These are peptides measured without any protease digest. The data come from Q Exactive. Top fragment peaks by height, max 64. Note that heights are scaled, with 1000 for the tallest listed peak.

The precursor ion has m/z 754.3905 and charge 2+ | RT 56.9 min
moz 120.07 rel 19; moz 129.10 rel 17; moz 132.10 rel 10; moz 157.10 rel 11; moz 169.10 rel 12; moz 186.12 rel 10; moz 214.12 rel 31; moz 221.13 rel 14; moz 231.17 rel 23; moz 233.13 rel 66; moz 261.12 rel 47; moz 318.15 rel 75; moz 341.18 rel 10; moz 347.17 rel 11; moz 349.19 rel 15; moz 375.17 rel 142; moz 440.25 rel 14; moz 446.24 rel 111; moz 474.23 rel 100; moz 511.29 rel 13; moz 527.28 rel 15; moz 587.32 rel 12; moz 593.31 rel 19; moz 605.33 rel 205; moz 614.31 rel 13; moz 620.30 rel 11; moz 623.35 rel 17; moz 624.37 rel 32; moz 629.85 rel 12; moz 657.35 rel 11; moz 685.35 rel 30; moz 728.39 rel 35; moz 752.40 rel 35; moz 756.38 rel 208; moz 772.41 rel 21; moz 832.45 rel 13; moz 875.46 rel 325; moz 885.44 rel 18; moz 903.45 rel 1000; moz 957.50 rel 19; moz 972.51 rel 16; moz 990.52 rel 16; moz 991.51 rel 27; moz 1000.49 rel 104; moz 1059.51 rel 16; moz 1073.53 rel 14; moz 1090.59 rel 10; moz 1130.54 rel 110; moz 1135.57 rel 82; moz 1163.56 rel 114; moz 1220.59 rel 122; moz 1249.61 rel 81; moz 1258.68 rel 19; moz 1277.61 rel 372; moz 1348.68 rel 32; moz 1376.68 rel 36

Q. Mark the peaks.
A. y1 at 132.10, y2 at 231.17, y6 at 605.33, y7 at 752.40, b5 at 527.28, b6 at 614.31, b7 at 685.35, b8 at 756.38, b9 at 903.45, b10 at 1000.49, b11 at 1163.56, b12 at 1220.59, b13 at 1277.61, b14 at 1376.68, b9-H2O at 885.44, a7 at 657.35, a8 at 728.39, a9 at 875.46, a10 at 972.51, a11 at 1135.57, a13 at 1249.61, a14 at 1348.68, internal GV-CO at 129.10, internal GV at 157.10, internal GGV at 214.12, internal PY-CO at 233.13, internal PY at 261.12, internal PYG at 318.15, internal PYGG at 375.17, internal PYGGV at 474.23

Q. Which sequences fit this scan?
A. MPRAASAAFPYGGVL
Confidence: secure

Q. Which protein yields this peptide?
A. E3 ubiquitin-protein ligase RFWD3 (RFWD3, Q6PCD5), residues 594 to 608.

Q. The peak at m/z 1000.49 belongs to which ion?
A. The identity of the m/z 1000.49 peak is b10: the first 10 residues (MPRAASAAFP), charge 1+.